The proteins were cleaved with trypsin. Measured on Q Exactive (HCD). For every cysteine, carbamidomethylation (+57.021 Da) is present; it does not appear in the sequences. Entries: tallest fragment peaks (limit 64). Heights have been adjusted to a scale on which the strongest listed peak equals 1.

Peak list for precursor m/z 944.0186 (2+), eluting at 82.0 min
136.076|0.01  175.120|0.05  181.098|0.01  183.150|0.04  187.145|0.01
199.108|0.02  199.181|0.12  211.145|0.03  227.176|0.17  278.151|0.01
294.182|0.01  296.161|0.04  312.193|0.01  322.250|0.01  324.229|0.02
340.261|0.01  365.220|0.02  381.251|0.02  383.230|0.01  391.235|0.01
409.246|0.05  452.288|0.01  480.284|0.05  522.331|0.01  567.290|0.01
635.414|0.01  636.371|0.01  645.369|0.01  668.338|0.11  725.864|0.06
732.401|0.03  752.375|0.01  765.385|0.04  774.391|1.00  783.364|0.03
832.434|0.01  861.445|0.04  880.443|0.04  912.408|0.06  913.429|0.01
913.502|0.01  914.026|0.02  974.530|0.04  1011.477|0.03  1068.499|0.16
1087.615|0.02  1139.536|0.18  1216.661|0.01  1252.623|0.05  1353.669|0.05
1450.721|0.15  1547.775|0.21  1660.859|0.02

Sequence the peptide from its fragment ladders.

For precursor m/z 944.0186 and charge 2+: neutral mass 1886.023 Da.

y-ion ladder, read starting at the C-terminus, from H2O plus a proton (19.018):
y1 175.120: +156.102 = R
y? 567.290: +392.170 = an unresolved gap
y? 668.338: +101.048 = T
y? 783.364: +115.026 = D
y? 912.408: +129.044 = E
y? 1011.477: +99.069 = V
y? 1068.499: +57.022 = G
y? 1139.536: +71.037 = A
y? 1252.623: +113.087 = L/I
y? 1353.669: +101.046 = T
y? 1450.721: +97.052 = P
y? 1547.775: +97.054 = P
y? 1660.859: +113.084 = L/I
From: last y ion; to: whole peptide (MH+); difference: 226.17 = a gap consistent with L/I + L/I

The b-ion series, read from the N-terminus, with a start of 1.007 (one proton):
b2 227.176: +226.169 = a gap consistent with L/I + L/I
b3 340.261: +113.085 = L/I
b? 635.414: +295.153 = an unresolved gap

Reading, N- to C-terminus: [226.169 Da]LPPTLAGVEDT[392.170 Da]R (unresolved stretches are given as masses). Any L could be I.

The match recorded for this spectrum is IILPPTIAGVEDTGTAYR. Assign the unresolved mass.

II weighs 226.168, for the gap of 226.169.
GTAY weighs 392.170, for the gap of 392.170.
Peptide mass: 1886.015 Da (calculated).

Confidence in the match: 0.99
Annotated peaks: y15²⁺ at 774.391, y15 at 1547.775, y11 at 1139.536, b2 at 227.176, y10 at 1068.499, y14 at 1450.721, a2 at 199.181, y6 at 668.338, y8 at 912.408, y14²⁺ at 725.864, y12 at 1252.623, int(LPPT) at 409.246, y13 at 1353.669, int(PPTIA) at 480.284, y1 at 175.120, y15-H2O²⁺ at 765.385, int(PPT) at 296.161, int(LP-CO) at 183.150, y7 at 783.364, int(LP) at 211.145, y9 at 1011.477, y16 at 1660.859, int(PT) at 199.108, int(ILP) at 324.229, int(PPT-H2O) at 278.151, b3 at 340.261, int(PTI-H2O) at 294.182, immonium Y at 136.076, b3-H2O at 322.250, int(PTI) at 312.193, b6 at 635.414, int(PTIA) at 383.230, y5 at 567.290, int(PT-H2O) at 181.098